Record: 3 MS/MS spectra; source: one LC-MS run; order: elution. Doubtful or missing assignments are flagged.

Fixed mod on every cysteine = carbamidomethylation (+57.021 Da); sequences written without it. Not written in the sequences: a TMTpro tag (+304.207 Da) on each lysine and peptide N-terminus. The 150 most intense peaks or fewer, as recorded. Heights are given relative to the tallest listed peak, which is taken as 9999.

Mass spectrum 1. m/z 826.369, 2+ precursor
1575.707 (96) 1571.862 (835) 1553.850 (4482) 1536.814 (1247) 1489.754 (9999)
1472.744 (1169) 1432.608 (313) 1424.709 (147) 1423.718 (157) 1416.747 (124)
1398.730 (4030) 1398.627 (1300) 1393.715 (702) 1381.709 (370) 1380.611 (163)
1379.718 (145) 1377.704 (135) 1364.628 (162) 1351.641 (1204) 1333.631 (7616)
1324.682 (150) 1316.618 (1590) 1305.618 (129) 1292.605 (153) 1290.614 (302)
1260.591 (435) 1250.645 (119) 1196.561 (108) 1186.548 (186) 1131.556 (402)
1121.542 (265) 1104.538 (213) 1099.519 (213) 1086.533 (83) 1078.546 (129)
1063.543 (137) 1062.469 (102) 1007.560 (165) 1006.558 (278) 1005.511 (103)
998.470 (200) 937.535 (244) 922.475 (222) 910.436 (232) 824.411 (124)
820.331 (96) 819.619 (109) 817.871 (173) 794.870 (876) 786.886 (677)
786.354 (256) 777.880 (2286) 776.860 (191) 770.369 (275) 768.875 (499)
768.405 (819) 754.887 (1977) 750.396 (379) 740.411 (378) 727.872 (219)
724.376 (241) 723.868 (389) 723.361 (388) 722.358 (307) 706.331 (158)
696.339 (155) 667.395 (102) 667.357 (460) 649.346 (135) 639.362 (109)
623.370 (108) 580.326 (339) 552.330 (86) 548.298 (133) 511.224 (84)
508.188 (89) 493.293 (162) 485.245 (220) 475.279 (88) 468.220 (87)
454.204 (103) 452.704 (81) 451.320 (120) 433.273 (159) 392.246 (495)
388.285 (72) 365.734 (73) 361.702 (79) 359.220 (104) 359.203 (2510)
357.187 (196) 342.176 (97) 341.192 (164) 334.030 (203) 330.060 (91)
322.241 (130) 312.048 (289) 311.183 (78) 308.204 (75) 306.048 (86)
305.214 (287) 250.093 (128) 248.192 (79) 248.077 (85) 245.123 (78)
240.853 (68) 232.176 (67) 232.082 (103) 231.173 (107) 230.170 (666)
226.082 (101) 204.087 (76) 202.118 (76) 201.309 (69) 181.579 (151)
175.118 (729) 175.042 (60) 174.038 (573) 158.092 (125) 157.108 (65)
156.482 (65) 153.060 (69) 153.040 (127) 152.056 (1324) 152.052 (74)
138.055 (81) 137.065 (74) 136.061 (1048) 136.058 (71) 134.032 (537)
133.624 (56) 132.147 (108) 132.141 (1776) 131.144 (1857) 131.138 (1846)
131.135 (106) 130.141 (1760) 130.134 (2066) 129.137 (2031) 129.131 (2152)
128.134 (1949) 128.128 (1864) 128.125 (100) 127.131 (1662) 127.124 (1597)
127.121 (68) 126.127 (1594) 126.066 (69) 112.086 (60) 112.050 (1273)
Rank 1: STSSTPGM[Oxidation]GS[Phospho]PSR
Certainty: 0.90
Observed mass: 1650.723 Da
Stretches of unproven order: P6-G7, M8-S10, P11-S12
Labelled peaks:
R-NH3 immonium 112.086
reporter 126.127
reporter 127.121
reporter 127.124
reporter 127.131
reporter 128.125
reporter 128.128
reporter 128.134
reporter 129.131
reporter 129.137
reporter 130.134
reporter 130.141
reporter 131.135
reporter 131.138
reporter 131.144
reporter 132.141
reporter 132.147
y1-H2O 157.108
y1-NH3 158.092
y1 175.118
y2-NH3 245.123
cleaved tag 305.214
y3-H2O 341.192
y3-NH3 342.176
y3 359.203
b1 392.246
b2-H2O 475.279
y5-H3PO4 485.245
b2 493.293
y4-H2O 508.188
a3 552.330
b3 580.326
a4 639.362
b4-H2O 649.346
b4 667.357
a5 740.411
b5-H2O 750.396
b5 768.405
y8-H3PO4 786.354
y8-CH4SO 820.331
b7 922.475
b8-CH4SO 1005.511
b11-H3PO4 1292.605

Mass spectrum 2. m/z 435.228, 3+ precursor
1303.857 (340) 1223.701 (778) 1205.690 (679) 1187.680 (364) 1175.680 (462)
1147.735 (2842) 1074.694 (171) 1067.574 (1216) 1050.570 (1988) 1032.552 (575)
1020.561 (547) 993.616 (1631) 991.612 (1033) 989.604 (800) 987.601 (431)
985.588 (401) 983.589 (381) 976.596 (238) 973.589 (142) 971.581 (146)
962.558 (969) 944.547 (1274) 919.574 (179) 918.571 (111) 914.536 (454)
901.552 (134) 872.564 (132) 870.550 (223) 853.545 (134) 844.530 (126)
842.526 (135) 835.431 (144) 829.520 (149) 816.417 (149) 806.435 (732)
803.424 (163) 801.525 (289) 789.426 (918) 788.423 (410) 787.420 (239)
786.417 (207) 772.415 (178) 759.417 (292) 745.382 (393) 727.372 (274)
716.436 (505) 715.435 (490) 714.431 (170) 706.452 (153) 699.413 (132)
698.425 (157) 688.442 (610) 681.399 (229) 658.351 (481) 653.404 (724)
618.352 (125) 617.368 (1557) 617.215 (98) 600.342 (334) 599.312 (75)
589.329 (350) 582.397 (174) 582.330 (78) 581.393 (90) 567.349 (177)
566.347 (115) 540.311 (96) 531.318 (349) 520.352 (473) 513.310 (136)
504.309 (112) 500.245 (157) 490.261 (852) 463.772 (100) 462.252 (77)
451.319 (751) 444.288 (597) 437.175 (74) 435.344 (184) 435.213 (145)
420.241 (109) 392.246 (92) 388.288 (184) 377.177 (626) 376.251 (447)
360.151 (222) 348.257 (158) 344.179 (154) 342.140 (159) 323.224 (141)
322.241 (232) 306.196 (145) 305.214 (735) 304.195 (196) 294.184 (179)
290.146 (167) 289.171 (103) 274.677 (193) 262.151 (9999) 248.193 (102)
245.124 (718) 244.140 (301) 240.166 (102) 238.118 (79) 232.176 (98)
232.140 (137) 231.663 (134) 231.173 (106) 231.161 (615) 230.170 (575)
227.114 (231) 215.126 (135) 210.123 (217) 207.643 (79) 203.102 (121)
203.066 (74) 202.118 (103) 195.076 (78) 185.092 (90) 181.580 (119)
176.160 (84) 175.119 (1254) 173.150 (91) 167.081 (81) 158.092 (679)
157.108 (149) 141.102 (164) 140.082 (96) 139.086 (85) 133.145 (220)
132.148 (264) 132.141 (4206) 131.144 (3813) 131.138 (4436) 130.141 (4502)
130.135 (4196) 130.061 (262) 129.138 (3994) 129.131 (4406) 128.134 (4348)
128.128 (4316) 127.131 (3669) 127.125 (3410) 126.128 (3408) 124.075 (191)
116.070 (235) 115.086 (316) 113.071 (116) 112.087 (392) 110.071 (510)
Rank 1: RSS[Phospho]VLDSR
Certainty: 0.98
Observed mass: 1302.662 Da
Stretches of unproven order: none
Labelled peaks:
R-NH3 immonium 112.087
reporter 126.128
reporter 127.125
reporter 127.131
reporter 128.128
reporter 128.134
reporter 129.131
reporter 129.138
reporter 130.135
reporter 130.141
reporter 131.138
reporter 131.144
reporter 132.141
reporter 132.148
reporter 133.145
y1-H2O 157.108
y1-NH3 158.092
y1 175.119
b1 2+ 231.161
b1 2+ M+1 231.663
y2-H2O 244.140
y2-NH3 245.124
y2 262.151
b2 2+ 274.677
cleaved tag 305.214
y3-NH3 360.151
y3 377.177
y4 490.261
a2 520.352
b2-NH3 531.318
y5 589.329
b3-H3PO4 617.368
y6-H3PO4 658.351
b4-H3PO4 716.436
y7-H3PO4 745.382
b5-H3PO4 829.520
b6-H3PO4 944.547

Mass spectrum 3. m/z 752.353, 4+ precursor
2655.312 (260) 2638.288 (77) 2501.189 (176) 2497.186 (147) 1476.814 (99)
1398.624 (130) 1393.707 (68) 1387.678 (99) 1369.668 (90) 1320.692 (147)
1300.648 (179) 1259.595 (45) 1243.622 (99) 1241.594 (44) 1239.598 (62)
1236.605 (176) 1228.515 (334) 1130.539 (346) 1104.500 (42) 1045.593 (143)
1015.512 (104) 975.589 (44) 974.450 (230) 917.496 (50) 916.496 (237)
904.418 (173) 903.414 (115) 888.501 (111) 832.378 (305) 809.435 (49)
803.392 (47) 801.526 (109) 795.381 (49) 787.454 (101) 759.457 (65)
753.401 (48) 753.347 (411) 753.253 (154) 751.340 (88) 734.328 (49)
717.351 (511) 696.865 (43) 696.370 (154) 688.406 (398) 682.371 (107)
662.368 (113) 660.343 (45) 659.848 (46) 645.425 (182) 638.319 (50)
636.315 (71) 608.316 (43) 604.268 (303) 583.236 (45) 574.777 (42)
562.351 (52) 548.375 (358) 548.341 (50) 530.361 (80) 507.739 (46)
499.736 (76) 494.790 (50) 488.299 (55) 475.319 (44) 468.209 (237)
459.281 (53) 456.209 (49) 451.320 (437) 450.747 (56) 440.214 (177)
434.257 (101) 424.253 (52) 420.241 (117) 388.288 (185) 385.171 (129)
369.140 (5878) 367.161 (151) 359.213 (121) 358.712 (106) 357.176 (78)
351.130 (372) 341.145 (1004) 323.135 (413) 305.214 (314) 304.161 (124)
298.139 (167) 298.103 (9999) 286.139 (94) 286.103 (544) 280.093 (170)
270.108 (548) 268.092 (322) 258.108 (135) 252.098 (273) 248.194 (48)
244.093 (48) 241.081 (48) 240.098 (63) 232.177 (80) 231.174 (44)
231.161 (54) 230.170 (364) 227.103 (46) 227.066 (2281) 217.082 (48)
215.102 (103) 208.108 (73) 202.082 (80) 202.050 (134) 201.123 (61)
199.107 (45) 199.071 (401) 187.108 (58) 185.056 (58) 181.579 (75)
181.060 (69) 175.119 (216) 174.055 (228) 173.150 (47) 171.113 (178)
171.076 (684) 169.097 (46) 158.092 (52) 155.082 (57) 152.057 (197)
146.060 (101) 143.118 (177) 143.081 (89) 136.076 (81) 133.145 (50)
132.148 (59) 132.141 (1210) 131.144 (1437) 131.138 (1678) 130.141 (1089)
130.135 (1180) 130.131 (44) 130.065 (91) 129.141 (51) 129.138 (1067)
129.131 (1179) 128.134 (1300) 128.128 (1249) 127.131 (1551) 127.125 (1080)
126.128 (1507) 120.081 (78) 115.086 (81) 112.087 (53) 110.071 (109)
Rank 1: RWS[Phospho]AEVTSNTYS[Phospho]DEDRPPK
Certainty: 0.25
Lower-ranked matches: RWS[Phospho]AEVTS[Phospho]NTYSDEDRPPK (confidence 0.20); RWS[Phospho]AEVTSNT[Phospho]YSDEDRPPK (confidence 0.15); RWS[Phospho]AEVT[Phospho]SNTYSDEDRPPK (confidence 0.15)
Localization is not certain.
Observed mass: 3005.383 Da
Labelled peaks, assuming the first:
R-NH3 immonium 112.087
reporter 126.128
reporter 127.125
reporter 127.131
reporter 128.128
reporter 128.134
reporter 129.131
reporter 129.138
reporter 129.141
reporter 130.131
reporter 130.135
reporter 130.141
reporter 131.138
reporter 131.144
reporter 132.141
reporter 132.148
reporter 133.145
Y immonium 136.076
b1 2+ 231.161
cleaved tag 305.214
b3-H3PO4 2+ 358.712
y1 451.320
b5 2+ 507.739
y2-H2O 530.361
y2 548.375
y3 645.425
b4-H3PO4 787.454
y4 801.526
b5-H3PO4 916.496
b5-H3PO4 M+1 917.496
y6 1045.593
b9-NH3 1398.624

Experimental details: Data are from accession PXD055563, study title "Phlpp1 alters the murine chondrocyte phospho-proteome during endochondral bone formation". The sample was prepared from Mus musculus. Recorded for this sample: material: chondrocytes; extract: phosphopeptide enriched (Fe-NTA); fraction: 02. Cleavage enzyme: trypsin. Acquisition was done on Orbitrap Fusion Lumos.